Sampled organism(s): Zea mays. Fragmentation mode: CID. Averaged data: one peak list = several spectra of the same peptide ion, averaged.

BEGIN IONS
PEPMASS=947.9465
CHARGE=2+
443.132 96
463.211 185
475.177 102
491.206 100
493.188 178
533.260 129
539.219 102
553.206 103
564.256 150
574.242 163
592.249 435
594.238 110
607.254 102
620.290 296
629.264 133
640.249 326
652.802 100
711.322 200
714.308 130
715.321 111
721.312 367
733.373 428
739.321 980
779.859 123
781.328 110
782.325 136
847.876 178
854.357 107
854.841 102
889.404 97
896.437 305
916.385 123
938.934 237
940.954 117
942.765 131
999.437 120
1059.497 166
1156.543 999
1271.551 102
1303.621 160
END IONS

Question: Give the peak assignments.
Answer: 533.260 y4, 620.290 y5 +S, 733.373 y6 +L, 896.437 y7 +Y, 1059.497 y8 +Y, 1156.543 y9 +P, 1303.621 y10 +F, 847.876 y13++ +FDE, 463.211 b4, 592.249 b5 +E, 739.321 b6 +F, 999.437 b8 +PY, 889.404 y14-H2O++, 574.242 b5-H2O, 721.312 b6-H2O, 564.256 a5, 711.322 a6, 938.934 precursor-H2O++, 493.188 int(TFDE)

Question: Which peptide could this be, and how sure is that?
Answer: VTFDEFPYYLSEQTR (prob. 0.99)

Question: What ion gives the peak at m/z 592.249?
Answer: The signal at m/z 592.249 corresponds to b5, namely the first 5 residues (VTFDE), charge 1+.

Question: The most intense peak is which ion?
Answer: Identity of m/z 1156.543: y9 - the last 9 residues (PYYLSEQTR), charge 1+.

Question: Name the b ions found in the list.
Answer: b4, b5, b6 and b8.